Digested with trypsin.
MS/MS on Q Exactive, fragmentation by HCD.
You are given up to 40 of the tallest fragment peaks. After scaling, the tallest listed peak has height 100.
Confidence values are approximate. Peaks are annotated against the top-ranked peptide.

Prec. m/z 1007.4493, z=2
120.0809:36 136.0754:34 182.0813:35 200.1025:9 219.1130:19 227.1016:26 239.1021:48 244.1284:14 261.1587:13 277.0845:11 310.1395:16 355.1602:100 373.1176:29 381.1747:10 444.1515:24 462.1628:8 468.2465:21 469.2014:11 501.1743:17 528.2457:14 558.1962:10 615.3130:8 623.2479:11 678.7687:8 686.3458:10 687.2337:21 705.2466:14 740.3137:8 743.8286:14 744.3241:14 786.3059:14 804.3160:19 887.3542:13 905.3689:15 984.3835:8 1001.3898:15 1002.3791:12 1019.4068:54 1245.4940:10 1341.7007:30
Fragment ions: y(1) at 182.08; y(2) at 239.10; y(3) at 310.14; y(4) at 381.17; y(5) at 528.25; b(2) at 277.08; b(5) at 462.16; b(8) at 705.25; b(9) at 804.32; b(10) at 905.37; b(11) at 1019.41; b(13) at 1245.49; b(4)-18 at 373.12; b(5)-18 at 444.15; b(6)-18 at 501.17; b(7)-18 at 558.20; b(8)-18 at 687.23; b(9)-64 at 740.31; b(9)-18 at 786.31; b(10)-18 at 887.35; b(11)-18 at 1001.39; b(11)-17 at 1002.38; internal-AAG at 200.10; internal-FA at 219.11; internal-PE at 227.10; internal-LF at 261.16; internal-PEQ at 355.16; internal-PEQL at 468.25; internal-NPEQ at 469.20; internal-PEQLF at 615.31; internal-PEQLFA at 686.35; Imm-F at 120.08; Imm-Y at 136.08
Possible sequences:
#1 EM(ox)GGAGGEVTNPEQLFAAGY	very high
Formula: C86H128N22O32S | Calculated monoisotopic mass: 2012.8786 Da | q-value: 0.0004 | Precursor neutral mass: 2012.884 Da | Peptide ends: one end was not made by the enzyme | Residues the ladder does not order: E1-M2, G3-A5, G6-E8, P12-E13, Q14-L15